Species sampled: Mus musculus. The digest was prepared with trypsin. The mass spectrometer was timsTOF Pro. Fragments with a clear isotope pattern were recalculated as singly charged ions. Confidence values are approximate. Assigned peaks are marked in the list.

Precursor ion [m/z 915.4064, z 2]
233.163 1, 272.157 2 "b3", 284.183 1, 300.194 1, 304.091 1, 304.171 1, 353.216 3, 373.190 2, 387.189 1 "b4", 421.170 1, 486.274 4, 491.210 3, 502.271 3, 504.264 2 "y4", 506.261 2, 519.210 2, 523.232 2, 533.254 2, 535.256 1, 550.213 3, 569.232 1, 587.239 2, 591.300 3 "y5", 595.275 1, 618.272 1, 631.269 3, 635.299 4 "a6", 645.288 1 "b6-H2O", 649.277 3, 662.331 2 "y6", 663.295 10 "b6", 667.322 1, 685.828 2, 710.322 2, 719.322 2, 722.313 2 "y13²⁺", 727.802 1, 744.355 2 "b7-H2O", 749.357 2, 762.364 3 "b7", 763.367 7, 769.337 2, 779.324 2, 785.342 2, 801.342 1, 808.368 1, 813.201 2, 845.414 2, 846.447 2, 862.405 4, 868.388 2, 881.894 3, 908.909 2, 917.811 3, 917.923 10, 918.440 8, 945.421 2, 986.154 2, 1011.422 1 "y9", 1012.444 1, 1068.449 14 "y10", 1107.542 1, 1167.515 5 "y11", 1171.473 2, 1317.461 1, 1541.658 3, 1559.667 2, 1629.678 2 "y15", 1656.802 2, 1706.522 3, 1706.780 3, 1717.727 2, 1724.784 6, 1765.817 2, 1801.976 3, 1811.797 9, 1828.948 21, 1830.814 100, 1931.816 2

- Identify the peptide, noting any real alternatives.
  * ISADFEVGDSM(+15.99)ASEEVK: 0.99

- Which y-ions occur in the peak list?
  y4, y5, y6, y9, y10, y11, y13 and y15.

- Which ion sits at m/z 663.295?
  The ion at m/z 663.295 is b6, corresponding to the first 6 residues (ISADFE), charge 1+.